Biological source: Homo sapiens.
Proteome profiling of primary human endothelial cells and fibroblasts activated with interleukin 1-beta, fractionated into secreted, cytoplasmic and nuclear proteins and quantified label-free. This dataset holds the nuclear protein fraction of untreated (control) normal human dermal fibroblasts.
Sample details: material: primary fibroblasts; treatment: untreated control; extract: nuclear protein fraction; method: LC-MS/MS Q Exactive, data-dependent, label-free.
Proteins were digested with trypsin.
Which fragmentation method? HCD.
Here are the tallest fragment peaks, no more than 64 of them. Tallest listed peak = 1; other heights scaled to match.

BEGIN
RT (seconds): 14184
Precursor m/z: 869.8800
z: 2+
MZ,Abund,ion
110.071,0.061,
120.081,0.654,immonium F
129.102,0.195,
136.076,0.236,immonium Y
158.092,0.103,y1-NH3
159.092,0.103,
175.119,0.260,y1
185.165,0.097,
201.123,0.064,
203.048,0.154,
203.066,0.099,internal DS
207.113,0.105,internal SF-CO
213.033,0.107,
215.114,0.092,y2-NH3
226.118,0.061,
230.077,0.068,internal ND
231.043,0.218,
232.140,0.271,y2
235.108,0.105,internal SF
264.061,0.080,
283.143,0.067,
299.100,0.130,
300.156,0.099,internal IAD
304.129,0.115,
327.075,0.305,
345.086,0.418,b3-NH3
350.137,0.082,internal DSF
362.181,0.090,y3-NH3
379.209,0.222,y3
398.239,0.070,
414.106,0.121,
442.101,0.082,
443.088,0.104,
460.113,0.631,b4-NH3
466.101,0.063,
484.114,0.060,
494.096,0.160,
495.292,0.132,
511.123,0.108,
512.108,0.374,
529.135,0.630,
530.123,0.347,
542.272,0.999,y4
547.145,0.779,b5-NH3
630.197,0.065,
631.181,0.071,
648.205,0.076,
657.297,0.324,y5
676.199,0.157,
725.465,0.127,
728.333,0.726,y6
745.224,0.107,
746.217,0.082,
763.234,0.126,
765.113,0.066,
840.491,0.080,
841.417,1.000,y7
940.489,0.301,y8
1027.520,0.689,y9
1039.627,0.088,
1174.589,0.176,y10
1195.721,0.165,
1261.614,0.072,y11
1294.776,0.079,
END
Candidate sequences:
1) C(+57.02)SNDSFSVIADYFGR as its M+1 isotope - 75%
2) C(+57.02)SN(+0.98)DSFSVIADYFGR - 15%
From protein: Vacuolar protein sorting-associated protein 11 homolog (VPS11, Q9H270)
Residues: 890-904